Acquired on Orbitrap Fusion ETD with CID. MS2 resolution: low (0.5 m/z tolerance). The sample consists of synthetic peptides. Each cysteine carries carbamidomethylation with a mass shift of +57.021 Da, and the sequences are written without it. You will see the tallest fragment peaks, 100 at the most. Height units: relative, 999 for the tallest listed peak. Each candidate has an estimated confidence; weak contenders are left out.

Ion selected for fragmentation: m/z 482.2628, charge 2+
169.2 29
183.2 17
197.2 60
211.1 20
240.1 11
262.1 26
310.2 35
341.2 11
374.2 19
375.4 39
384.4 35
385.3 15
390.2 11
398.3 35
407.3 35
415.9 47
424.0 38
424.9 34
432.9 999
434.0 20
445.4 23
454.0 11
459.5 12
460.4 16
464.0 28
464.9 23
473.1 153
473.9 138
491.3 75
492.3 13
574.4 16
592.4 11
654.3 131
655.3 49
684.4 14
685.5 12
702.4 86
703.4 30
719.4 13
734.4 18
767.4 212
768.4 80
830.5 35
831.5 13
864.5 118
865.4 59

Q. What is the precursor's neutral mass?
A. Multiplying (m/z − 1.00728) by 2 gives a neutral mass of 962.511 Da.

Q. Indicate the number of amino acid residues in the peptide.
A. 8 amino acid residues.

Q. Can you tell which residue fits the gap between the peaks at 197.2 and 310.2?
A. Observed 113.0, residue mass 113.1, matched to leucine or isoleucine (L/I).

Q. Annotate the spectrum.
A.
169.2	a2
197.2	b2
262.1	y2
310.2	b3
384.4	y6²⁺
390.2	y3
432.9	y7²⁺
445.4	a4
491.3	y4
492.3	y4+i
574.4	b5
654.3	y5
655.3	y5+i
702.4	b6
703.4	b6+i
767.4	y6
768.4	y6+i
830.5	b7
831.5	b7+i
864.5	y7
865.4	y7+i

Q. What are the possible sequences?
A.
* VPLYTQKD [0.99]

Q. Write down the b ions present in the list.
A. b2, b3, b5, b6 and b7.

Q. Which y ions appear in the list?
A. y2, y3, y4, y5, y6 and y7.

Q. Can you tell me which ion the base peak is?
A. m/z: 432.9 | Ion: y7²⁺ | Description: the last 7 residues (PLYTQKD), charge 2+